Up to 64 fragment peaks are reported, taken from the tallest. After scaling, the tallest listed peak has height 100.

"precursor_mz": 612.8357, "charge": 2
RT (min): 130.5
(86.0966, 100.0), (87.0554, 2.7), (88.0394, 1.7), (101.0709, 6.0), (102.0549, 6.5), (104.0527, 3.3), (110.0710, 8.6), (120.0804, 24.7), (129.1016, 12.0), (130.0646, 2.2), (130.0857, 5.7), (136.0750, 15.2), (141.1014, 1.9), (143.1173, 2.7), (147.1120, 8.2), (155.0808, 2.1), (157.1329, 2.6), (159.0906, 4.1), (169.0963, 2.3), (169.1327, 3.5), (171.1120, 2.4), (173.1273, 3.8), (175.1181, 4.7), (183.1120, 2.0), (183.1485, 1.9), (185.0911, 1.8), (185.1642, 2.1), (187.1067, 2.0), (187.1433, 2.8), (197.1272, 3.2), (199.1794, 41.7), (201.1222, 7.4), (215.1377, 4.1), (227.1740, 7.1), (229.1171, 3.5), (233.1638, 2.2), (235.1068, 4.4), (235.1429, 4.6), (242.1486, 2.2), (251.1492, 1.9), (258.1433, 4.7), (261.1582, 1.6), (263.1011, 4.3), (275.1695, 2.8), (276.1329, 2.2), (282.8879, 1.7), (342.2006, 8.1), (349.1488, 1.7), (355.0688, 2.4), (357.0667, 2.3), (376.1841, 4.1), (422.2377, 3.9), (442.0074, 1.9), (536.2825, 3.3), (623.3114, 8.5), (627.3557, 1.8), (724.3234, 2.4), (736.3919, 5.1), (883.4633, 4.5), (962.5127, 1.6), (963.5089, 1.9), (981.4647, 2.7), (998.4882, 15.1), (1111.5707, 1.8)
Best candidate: LIDFLSNFQK
Estimated probability: 0.99
Not ruled out: n/a
Modified residues: none
Calculated monoisotopic mass: 1223.6550 Da
Precursor mass error: +1.5 ppm
Share of listed intensity explained: 75%
Bonds covered: 9 of 9
Protein: Calcium binding protein 39-like (CAB39L, A0A671VGK1)
Position in protein: 311-320
Species: Sparus aurata
Measured neutral mass: 1223.657 Da
Stretches of unproven order: none
Interpreted peaks: immonium L/I at 86.10 | immonium N at 87.06 | immonium D at 88.04 | immonium Q at 101.07 | immonium F at 120.08 | y1-H2O at 129.10 | y1-NH3 at 130.09 | y1 at 147.11 | int LS-CO at 173.13 | int LS-H2O at 183.11 | a2 at 199.18 | int LS at 201.12 | b2 at 227.17 | int ID at 229.12 | int FL-CO at 233.16 | int DF-CO at 235.11 | y2-NH3 at 258.14 | int FL at 261.16 | int DF at 263.10 | y2 at 275.17 | int FQ at 276.13 | b3 at 342.20 | int SNF at 349.15 | int IDF at 376.18 | y3 at 422.24 | y4 at 536.28 | y5 at 623.31 | y6 at 736.39 | y7 at 883.46 | y8-NH3 at 981.46 | y8 at 998.49 | y9 at 1111.57

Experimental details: Organism(s): Sparus aurata. Sample conditions: material: skin mucus; treatment: hypoxia. Digest: trypsin. The peptides were measured on Q Exactive.